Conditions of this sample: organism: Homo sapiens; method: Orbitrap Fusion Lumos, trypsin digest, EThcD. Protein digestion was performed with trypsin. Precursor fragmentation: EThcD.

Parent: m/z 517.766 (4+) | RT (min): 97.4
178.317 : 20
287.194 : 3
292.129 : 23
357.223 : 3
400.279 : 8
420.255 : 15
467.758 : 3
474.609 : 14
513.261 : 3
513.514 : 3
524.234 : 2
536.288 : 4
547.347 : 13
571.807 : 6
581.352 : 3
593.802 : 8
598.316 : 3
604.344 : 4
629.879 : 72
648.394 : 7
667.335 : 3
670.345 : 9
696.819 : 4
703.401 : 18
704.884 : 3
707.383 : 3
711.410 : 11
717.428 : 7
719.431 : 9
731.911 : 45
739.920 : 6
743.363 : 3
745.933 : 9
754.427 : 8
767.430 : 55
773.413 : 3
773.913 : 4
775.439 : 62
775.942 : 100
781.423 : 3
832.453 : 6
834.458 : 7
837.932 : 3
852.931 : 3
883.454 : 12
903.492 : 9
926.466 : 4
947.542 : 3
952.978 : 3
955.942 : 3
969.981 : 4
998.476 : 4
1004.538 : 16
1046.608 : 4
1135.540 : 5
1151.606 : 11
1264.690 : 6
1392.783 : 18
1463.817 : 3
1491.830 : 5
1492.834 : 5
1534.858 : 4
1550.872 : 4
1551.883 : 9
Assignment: FETEIVFDHINKVDFSK
Probability correct: 0.90
Elemental formula: C96H142N22O29
Theoretical neutral mass: 2067.0313 Da
Backbone bonds with an ion: 11 of 16
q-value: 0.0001
Measured neutral mass: 2067.035 Da
Order not fixed by the main ion series: E2-T3, I5-V6, I10-N11, K12-D14
Fragment matches: 467.758 [z8++]; 513.261 [p-H2O++++]; 513.514 [p-H2O++++ M+1]; 524.234 [c4]; 536.288 [z9++]; 593.802 [z10++]; 667.335 [z11++]; 707.383 [z6]; 773.413 [z13++]; 773.913 [z13++ M+1]; 781.423 [y13++]; 837.932 [z14++]; 852.931 [c14++]; 883.454 [c7]; 926.466 [c15++]; 952.978 [z16++]; 969.981 [c16++]; 998.476 [c8]; 1135.540 [c9]